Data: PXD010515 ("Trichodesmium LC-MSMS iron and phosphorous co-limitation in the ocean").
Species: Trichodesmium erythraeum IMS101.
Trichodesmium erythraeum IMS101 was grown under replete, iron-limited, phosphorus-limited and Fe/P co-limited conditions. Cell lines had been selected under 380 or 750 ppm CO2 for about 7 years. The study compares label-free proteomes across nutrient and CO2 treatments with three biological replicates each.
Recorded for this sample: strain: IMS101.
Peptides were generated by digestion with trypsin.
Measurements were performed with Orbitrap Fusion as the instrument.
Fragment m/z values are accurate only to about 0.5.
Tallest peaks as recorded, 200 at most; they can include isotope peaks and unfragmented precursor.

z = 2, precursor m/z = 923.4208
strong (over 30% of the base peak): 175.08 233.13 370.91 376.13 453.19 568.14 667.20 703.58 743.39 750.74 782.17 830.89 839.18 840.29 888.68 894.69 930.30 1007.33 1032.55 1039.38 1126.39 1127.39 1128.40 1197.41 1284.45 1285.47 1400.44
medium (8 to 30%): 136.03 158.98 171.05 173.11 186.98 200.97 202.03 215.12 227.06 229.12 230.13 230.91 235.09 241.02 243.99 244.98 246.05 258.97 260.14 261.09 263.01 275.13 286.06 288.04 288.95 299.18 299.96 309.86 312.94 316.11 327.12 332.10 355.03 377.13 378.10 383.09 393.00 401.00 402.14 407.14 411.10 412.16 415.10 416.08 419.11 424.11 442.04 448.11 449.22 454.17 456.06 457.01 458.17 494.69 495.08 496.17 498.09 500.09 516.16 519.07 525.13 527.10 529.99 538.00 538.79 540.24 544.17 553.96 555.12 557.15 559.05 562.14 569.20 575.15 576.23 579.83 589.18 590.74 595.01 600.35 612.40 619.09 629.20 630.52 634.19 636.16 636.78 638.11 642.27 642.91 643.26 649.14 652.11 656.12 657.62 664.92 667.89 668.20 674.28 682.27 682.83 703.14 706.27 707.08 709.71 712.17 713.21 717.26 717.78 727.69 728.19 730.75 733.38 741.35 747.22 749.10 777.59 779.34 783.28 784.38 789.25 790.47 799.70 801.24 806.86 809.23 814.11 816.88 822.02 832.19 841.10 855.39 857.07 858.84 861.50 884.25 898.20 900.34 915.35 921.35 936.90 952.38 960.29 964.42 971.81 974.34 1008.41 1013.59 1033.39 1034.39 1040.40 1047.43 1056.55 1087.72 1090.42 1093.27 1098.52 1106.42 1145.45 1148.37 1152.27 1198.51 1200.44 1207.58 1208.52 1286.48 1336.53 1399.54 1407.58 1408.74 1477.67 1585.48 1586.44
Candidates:
* FLDADSASSLGDVDFMR [99%]
PTMs: none | Monoisotopic mass: 1844.8251 Da | Share of listed intensity explained: 26% | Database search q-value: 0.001 | Cleavage: one end was not made by the enzyme | Order not shown by the fragments: F1-L2, F15-M16
Fragment matches: 175.08 y1 +R, 453.19 y3 +FM, 568.14 y4 +D, 667.20 y5 +V, 782.17 y6 +D, 839.18 y7 +G, 952.38 y8 +L, 1039.38 y9 +S, 1126.39 y10 +S, 1197.41 y11 +A, 1284.45 y12 +S, 1399.54 y13 +D, 1585.48 y15 +DA, 261.09 b2 +FL, 376.13 b3 +D, 562.14 b5 +AD, 649.14 b6 +S, 1007.33 b10, 288.04 y2-18, 544.17 b5-18, 789.25 b8-18, 233.13 a2, 419.11 a4, 377.13 b3 M+1, 569.20 y4 M+1, 783.28 y6 M+1, 840.29 y7 M+1, 1008.41 b10 M+1, 1040.40 y9 M+1, 1127.39 y10 M+1, 1198.51 y11 M+1, 1285.47 y12 M+1